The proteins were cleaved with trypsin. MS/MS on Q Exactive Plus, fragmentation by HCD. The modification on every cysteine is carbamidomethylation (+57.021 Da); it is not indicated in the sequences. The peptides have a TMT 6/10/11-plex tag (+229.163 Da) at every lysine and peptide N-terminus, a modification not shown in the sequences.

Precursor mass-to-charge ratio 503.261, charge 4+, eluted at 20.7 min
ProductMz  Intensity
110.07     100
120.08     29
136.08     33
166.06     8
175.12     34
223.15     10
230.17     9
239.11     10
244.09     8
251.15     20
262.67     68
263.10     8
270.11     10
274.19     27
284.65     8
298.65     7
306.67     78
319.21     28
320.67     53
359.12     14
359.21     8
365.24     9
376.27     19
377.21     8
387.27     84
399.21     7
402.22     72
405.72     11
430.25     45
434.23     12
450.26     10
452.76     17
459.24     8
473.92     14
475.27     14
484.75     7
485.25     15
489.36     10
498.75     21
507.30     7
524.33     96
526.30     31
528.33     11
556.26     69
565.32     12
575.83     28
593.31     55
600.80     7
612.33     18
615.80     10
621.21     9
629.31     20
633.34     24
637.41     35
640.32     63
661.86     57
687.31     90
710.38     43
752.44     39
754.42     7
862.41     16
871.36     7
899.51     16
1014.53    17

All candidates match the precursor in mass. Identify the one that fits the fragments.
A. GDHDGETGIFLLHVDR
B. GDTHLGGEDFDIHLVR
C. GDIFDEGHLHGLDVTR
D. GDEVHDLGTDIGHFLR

Final answer: B, GDTHLGGEDFDIHLVR. b and y ions that find a matching peak: 7 for A, 22 for B, 3 for C and 3 for D.

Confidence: 99%
Annotation: 175.12 = y1; 274.19 = y2; 387.27 = y3; 524.33 = y4; 262.67 = y4++; 637.41 = y5; 319.21 = y5++; 752.44 = y6; 899.51 = y7; 450.26 = y7++; 1014.53 = y8; 600.80 = y10++; 629.31 = y11++; 402.22 = b2; 640.32 = b4; 320.67 = b4++; 377.21 = b5++; 405.72 = b6++; 434.23 = b7++; 498.75 = b8++; 556.26 = b9++; 687.31 = b11++; 507.30 = y4-NH3; 485.25 = b3-H2O; 475.27 = a3; 612.33 = a4; 223.15 = internal-HL-CO; 239.11 = internal-TH; 244.09 = internal-GGE; 251.15 = internal-HL; 263.10 = internal-DF; 359.12 = internal-GGED; 110.07 = imm. H; 120.08 = imm. F; 230.17 = whole tag